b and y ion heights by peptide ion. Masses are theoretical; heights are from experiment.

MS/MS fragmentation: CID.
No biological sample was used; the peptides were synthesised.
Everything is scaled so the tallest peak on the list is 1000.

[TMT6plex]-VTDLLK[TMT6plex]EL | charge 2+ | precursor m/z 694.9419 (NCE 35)
329.239;180 "b1"
430.286;70 "b2"
530.826;20 "y7(2+)"
545.313;1000 "b3"
564.873;530 "b6(2+)"
618.402;230 "y3"
629.395;520 "b7(2+)"
658.397;160 "b4"
731.486;190 "y4"
771.481;170 "b5"
844.570;890 "y5"
959.597;120 "y6"
1060.645;440 "y7"

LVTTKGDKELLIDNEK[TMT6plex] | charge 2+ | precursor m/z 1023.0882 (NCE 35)
376.276;170 "y1"
486.772;10 "b9(2+)"
505.318;10 "y2"
599.856;10 "b11(2+)"
600.372;40 "b6"
601.845;50 "y8(2+)"
619.361;20 "y3"
656.398;10 "b12(2+)"
665.893;40 "y9(2+)"
713.911;20 "b13(2+)"
715.398;1000 "b7"
723.406;20 "y10(2+)"
734.388;20 "y4"
751.917;20 "y11(2+)"
770.933;20 "b14(2+)"
815.964;20 "y12(2+)"
835.454;140 "b15(2+)"
843.493;60 "b8"
847.472;40 "y5"
866.488;40 "y13(2+)"
917.012;40 "y14(2+)"
960.556;150 "y6"
966.546;50 "y15(2+)"
972.536;40 "b9"
1085.620;30 "b10"
1202.683;70 "y8"
1311.788;30 "b12"
1330.778;710 "y9"
1445.805;20 "y10"
1669.901;80 "b15"

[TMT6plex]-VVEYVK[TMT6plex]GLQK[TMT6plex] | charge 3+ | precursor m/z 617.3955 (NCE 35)
329.239;190 "b1"
376.276;170 "y1"
428.307;100 "b2"
504.334;160 "y2"
516.352;200 "y5(2+)"
557.350;190 "b3"
565.887;190 "y6(2+)"
588.873;420 "b6(2+)"
647.418;390 "y7(2+)"
673.926;130 "b8(2+)"
674.440;420 "y4"
711.940;350 "y8(2+)"
720.413;120 "b4"
737.955;230 "b9(2+)"
761.474;1000 "y9(2+)"
819.481;110 "b5"
1031.698;30 "y5"
1130.766;10 "y6"
1346.845;10 "b8"

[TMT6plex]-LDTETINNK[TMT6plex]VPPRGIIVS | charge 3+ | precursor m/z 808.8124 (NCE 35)
343.254;79 "b1"
458.281;369 "b2"
559.329;39 "b3"
644.409;66 "y6"
647.924;105 "y10(2+)"
688.371;224 "b4"
704.945;171 "y11(2+)"
741.462;803 "y7"
744.427;592 "b9(2+)"
761.967;132 "y12(2+)"
789.419;197 "b5"
793.961;658 "b10(2+)"
818.509;26 "y13(2+)"
838.515;1000 "y8"
842.488;53 "b11(2+)"
869.033;250 "y14(2+)"
902.503;79 "b6"
933.554;53 "y15(2+)"
937.583;158 "y9"
969.065;39 "b13(2+)"
984.078;658 "y16(2+)"
997.575;13 "b14(2+)"
1016.546;92 "b7"
1041.591;224 "y17(2+)"
1054.117;66 "b15(2+)"
1110.659;132 "b16(2+)"
1130.589;92 "b8"
1294.841;13 "y10"
1522.927;26 "y12"
1586.915;26 "b10"

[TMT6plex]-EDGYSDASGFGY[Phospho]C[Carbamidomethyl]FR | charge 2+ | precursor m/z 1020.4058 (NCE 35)
359.213;60 "b1"
474.240;640 "b2"
482.218;30 "y3"
493.683;10 "y7(2+)"
531.261;70 "b3"
630.231;20 "y10(2+)"
673.747;10 "y11(2+)"
694.325;100 "b4"
725.248;40 "y4"
781.357;70 "b5"
782.269;160 "y5"
783.790;60 "y13(2+)"
841.303;40 "y14(2+)"
896.383;1000 "b6"
929.338;100 "y6"
967.421;200 "b7"
986.359;370 "y7"
1054.453;110 "b8"
1073.391;180 "y8"
1111.474;50 "b9"
1144.428;860 "y9"
1258.542;140 "b10"
1259.455;120 "y10"
1315.564;30 "b11"
1346.487;100 "y11"
1509.550;20 "y12"
1558.594;40 "b12"
1566.572;490 "y13"
1681.599;80 "y14"
1718.624;20 "b13"
1865.693;60 "b14"

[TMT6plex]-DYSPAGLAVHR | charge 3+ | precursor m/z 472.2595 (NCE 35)
156.593;20 "y2(2+)"
175.119;100 "y1"
206.127;10 "y3(2+)"
241.645;150 "y4(2+)"
312.178;230 "y2"
326.698;280 "y6(2+)"
345.197;50 "b1"
362.217;10 "y7(2+)"
411.246;1000 "y3"
454.259;230 "y9(2+)"
482.283;780 "y4"
508.260;60 "b2"
535.791;20 "y10(2+)"
595.367;490 "y5"
620.830;190 "b10(2+)"
652.389;360 "y6"
723.426;70 "y7"
763.382;140 "b5"
820.404;520 "b6"
933.488;50 "b7"
1004.525;20 "b8"
1103.593;20 "b9"